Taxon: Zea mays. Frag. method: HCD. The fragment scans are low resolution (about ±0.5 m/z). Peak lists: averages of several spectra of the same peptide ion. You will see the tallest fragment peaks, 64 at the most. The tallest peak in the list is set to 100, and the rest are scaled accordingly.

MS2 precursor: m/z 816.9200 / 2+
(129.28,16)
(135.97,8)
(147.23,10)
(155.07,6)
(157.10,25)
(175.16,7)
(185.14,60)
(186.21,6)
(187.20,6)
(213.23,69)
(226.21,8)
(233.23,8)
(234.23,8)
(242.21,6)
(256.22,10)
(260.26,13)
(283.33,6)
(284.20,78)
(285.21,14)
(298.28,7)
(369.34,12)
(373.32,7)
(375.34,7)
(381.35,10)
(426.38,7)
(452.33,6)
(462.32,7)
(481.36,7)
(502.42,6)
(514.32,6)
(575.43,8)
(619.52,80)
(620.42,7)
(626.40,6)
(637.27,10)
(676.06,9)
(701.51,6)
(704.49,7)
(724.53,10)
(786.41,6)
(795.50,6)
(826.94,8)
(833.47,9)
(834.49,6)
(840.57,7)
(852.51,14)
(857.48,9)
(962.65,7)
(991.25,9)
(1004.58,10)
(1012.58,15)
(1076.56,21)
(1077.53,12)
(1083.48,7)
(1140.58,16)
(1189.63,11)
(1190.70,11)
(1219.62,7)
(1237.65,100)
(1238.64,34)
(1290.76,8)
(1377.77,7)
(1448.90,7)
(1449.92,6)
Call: ALASTLNEEELSDLK
Conf.: confident
Could also be: none in contention
Elemental formula: C69H117N17O28 | Share of listed intensity explained: 28% | Residues the ladder does not order: A1-L2
Annotated peaks:
147.23 → y1
157.10 → a2
185.14 → b2
242.21 → y2-H2O
256.22 → b3
260.26 → y2
375.34 → y3
426.38 → b5-H2O
462.32 → y4
575.43 → y5
704.49 → y6
833.47 → y7
834.49 → y7 13C
962.65 → y8
1076.56 → y9
1077.53 → y9 13C
1189.63 → y10
1190.70 → y10 13C
1290.76 → y11
1377.77 → y12
1448.90 → y13
1449.92 → y13 13C